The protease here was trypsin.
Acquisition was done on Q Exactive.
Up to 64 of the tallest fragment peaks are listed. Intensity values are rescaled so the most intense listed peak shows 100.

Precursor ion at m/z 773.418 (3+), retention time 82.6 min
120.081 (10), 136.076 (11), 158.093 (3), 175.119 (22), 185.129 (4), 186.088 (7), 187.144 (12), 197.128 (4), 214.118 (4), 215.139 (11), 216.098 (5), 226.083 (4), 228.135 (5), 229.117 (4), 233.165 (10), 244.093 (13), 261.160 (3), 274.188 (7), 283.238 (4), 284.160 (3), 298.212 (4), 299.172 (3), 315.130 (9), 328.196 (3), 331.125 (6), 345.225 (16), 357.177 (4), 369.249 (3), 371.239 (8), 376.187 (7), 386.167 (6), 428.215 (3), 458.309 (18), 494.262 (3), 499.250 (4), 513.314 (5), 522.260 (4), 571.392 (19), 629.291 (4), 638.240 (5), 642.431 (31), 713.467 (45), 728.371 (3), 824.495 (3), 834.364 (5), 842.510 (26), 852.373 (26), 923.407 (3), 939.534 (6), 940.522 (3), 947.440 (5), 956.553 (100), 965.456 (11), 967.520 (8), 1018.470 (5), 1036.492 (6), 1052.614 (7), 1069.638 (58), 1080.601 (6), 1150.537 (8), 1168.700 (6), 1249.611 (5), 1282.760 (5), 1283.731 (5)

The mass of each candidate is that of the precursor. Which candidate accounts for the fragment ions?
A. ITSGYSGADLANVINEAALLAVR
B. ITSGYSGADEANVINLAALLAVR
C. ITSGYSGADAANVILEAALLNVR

Choose A, ITSGYSGADLANVINEAALLAVR.

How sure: firm
Ions assigned: y_9+ (956.55); y_10+ (1069.64); y_7+ (713.47); y_6+ (642.43); y_8+ (842.51); b_9+ (852.37); y_1+ (175.12); y_5+ (571.39); y_4+ (458.31); y_3+ (345.23); int(NE) (244.09); a_2+ (187.14); immonium Y (136.08); b_10+ (965.46); b_2+ (215.14); int(NEA) (315.13); b_12+ (1150.54); y_10-NH3+ (1052.61); int(AN) (186.09); y_2+ (274.19); int(NEAA) (386.17); y_9-NH3+ (939.53); b_11+ (1036.49); int(SGAD) (331.13); y_11+ (1168.70); y_12+ (1282.76); b_9-H2O+ (834.36); int(IN) (228.14); b_10-H2O+ (947.44); int(SGA) (216.10); b_13+ (1249.61); int(INE) (357.18); int(DL) (229.12); int(LA) (185.13); b_2-H2O+ (197.13); int(NE-H2O) (226.08); b_5+ (522.26); int(NV) (214.12); int(ALL) (298.21); y_3-NH3+ (328.20); b_3-H2O+ (284.16); int(INEA) (428.22); int(AALL) (369.25); y_8-H2O+ (824.50); int(LAN) (299.17); y_1-NH3+ (158.09); a_5+ (494.26)